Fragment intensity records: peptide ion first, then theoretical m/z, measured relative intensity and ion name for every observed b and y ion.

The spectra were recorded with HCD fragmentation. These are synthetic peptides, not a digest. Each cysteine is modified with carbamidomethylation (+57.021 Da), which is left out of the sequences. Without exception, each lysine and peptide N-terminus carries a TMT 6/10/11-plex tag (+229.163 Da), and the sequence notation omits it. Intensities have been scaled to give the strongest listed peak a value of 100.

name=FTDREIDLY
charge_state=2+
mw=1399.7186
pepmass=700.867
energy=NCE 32
| m/z | I(rel) | assignment |
| ----- | ----- | ----- |
| 182.08 | 3.0 | y1 |
| 295.17 | 2.0 | y2 |
| 375.21 | 3.0 | b4²⁺ |
| 377.24 | 3.0 | b1 |
| 439.73 | 5.0 | b5²⁺ |
| 496.27 | 3.0 | b6²⁺ |
| 553.79 | 100.0 | b7²⁺ |
| 593.31 | 12.0 | b3 |
| 610.33 | 14.0 | b8²⁺ |
| 808.42 | 11.0 | y6 |
| 1024.49 | 3.0 | y8 |
| 1106.57 | 2.0 | b7 |

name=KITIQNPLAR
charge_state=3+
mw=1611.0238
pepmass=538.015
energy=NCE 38
| m/z | I(rel) | assignment |
| ----- | ----- | ----- |
| 175.12 | 36.0 | y1 |
| 228.65 | 2.0 | y4²⁺ |
| 246.16 | 3.0 | y2 |
| 294.22 | 17.0 | b1²⁺ |
| 350.76 | 13.0 | b2²⁺ |
| 359.24 | 1.0 | y3 |
| 401.28 | 33.0 | b3²⁺ |
| 456.29 | 15.0 | y4 |
| 457.83 | 19.0 | b4²⁺ |
| 521.85 | 43.0 | b5²⁺ |
| 570.34 | 12.0 | y5 |
| 578.88 | 100.0 | b6²⁺ |
| 587.43 | 3.0 | b1 |
| 627.40 | 8.0 | b7²⁺ |
| 683.94 | 7.0 | b8²⁺ |
| 698.39 | 12.0 | y6 |
| 719.46 | 7.0 | b9²⁺ |
| 801.56 | 2.0 | b3 |
| 811.48 | 7.0 | y7 |
| 912.53 | 9.0 | y8 |
| 1025.61 | 6.0 | y9 |
| 1156.75 | 2.0 | b6 |

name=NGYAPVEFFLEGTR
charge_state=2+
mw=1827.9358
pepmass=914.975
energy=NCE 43
| m/z | I(rel) | assignment |
| ----- | ----- | ----- |
| 175.12 | 73.0 | y1 |
| 276.17 | 9.0 | y2 |
| 333.19 | 90.0 | y3 |
| 344.21 | 72.0 | b1 |
| 401.23 | 100.0 | b2 |
| 462.23 | 12.0 | y4 |
| 564.30 | 94.0 | b3 |
| 575.31 | 10.0 | y5 |
| 635.34 | 95.0 | b4 |
| 722.38 | 7.0 | y6 |
| 732.39 | 5.0 | b5 |
| 831.46 | 16.0 | b6 |
| 869.45 | 18.0 | y7 |
| 960.50 | 30.0 | b7 |
| 998.49 | 5.0 | y8 |
| 1097.56 | 2.0 | y9 |
| 1107.57 | 9.0 | b8 |
| 1194.62 | 16.0 | y10 |
| 1254.64 | 3.0 | b9 |
| 1265.65 | 7.0 | y11 |
| 1428.72 | 1.0 | y12 |
| 1485.74 | 3.0 | y13 |
| 1654.83 | 2.0 | b13 |

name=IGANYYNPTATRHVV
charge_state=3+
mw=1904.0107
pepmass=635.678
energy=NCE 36
| m/z | I(rel) | assignment |
| ----- | ----- | ----- |
| 217.15 | 3.0 | y2 |
| 343.25 | 8.0 | b1 |
| 354.21 | 4.0 | y3 |
| 392.23 | 2.0 | y7²⁺ |
| 400.28 | 7.0 | b2 |
| 440.75 | 14.0 | y8²⁺ |
| 471.31 | 16.0 | b3 |
| 497.78 | 2.0 | y9²⁺ |
| 510.31 | 2.0 | y4 |
| 585.36 | 100.0 | b4 |
| 611.36 | 7.0 | y5 |
| 682.40 | 19.0 | y6 |
| 748.42 | 72.0 | b5 |
| 776.41 | 5.0 | b12²⁺ |
| 783.45 | 18.0 | y7 |
| 844.94 | 3.0 | b13²⁺ |
| 880.50 | 54.0 | y8 |
| 894.47 | 1.0 | b14²⁺ |
| 911.48 | 15.0 | b6 |
| 994.54 | 16.0 | y9 |
| 1025.53 | 11.0 | b7 |
| 1157.61 | 2.0 | y10 |

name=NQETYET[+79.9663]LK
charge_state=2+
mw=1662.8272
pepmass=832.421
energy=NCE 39
| m/z | I(rel) | assignment |
| ----- | ----- | ----- |
| 344.21 | 53.0 | b1 |
| 376.28 | 100.0 | y1 |
| 472.27 | 37.0 | b2 |
| 489.36 | 62.0 | y2 |
| 601.31 | 63.0 | b3 |
| 702.36 | 32.0 | b4 |
| 865.43 | 26.0 | b5 |
| 994.47 | 28.0 | b6 |

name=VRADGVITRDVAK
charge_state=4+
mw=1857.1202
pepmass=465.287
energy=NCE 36
| m/z | I(rel) | assignment |
| ----- | ----- | ----- |
| 243.17 | 11.0 | b2²⁺ |
| 278.69 | 3.0 | b3²⁺ |
| 329.24 | 6.0 | b1 |
| 336.21 | 100.0 | b4²⁺ |
| 364.72 | 7.0 | b5²⁺ |
| 376.28 | 42.0 | y1 |
| 399.91 | 5.0 | b9³⁺ |
| 409.26 | 3.0 | y5²⁺ |
| 414.25 | 17.0 | b6²⁺ |
| 438.26 | 12.0 | b10³⁺ |
| 447.31 | 54.0 | y2 |
| 459.78 | 17.0 | y6²⁺ |
| 470.79 | 18.0 | b7²⁺ |
| 516.32 | 33.0 | y7²⁺ |
| 521.32 | 8.0 | b8²⁺ |
| 546.38 | 17.0 | y3 |
| 565.86 | 4.0 | y8²⁺ |
| 594.37 | 45.0 | y9²⁺ |
| 599.37 | 3.0 | b9²⁺ |
| 651.88 | 4.0 | y10²⁺ |
| 656.88 | 3.0 | b10²⁺ |
| 661.41 | 12.0 | y4 |
| 687.40 | 2.0 | y11²⁺ |